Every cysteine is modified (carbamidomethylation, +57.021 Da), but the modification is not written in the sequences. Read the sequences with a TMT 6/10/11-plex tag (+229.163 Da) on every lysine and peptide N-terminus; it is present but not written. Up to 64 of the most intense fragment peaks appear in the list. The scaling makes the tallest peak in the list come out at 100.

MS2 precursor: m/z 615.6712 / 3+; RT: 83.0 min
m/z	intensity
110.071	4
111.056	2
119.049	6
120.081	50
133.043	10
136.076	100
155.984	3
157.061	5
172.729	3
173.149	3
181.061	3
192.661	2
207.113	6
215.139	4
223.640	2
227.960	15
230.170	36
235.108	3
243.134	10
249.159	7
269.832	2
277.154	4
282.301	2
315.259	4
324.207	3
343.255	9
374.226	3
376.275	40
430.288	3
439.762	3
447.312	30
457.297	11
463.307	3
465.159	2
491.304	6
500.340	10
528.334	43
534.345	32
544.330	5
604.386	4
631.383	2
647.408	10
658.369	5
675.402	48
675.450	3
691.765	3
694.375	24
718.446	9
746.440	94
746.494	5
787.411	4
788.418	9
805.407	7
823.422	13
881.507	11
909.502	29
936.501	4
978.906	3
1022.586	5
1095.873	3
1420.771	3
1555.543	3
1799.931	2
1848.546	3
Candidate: INAFAYLECSAK (confidence 0.99)
Formula: C78[13C]8H135N17[15N]2O23S | Calculated monoisotopic mass: 1843.9908 Da | Precursor error: +0.5 ppm | Share of listed intensity explained: 85% | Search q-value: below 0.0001 | From protein: Ras-like GTP-binding protein Rho1 (Rho1, P48148) | Order taken from the database: none
Fragment assignments: imm F at 120.08, imm C(cam) at 133.04, imm Y at 136.08, internal-AY-CO at 207.11, internal-LE-CO at 215.14, whole tag at 230.17, internal-AY at 235.11, internal-LE at 243.13, internal-YL-CO at 249.16, internal-YL at 277.15, a1 at 315.26, b1 at 343.26, y1 at 376.28, y2-NH3 at 430.29, y2 at 447.31, b2 at 457.30, a3 at 500.34, b3 at 528.33, y3 at 534.35, a4 at 647.41, b4-NH3 at 658.37, b4 at 675.40, y4 at 694.38, a5 at 718.45, b5 at 746.44, y5-H2O at 805.41, y5 at 823.42, a6 at 881.51, b6 at 909.50, y6 at 936.50, b7 at 1022.59

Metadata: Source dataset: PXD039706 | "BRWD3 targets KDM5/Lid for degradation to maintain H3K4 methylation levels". Organism: Drosophila melanogaster. Conditions of this sample: material: embryos; time: 18-24 h after egg laying; extract: anti-HA immunoprecipitation; mixed conditions: BRWD3-HA IP and Oregon-R control IP, 3 replicates each. Proteolytic enzyme: trypsin. Instrument = Orbitrap Fusion; fragmentation = HCD.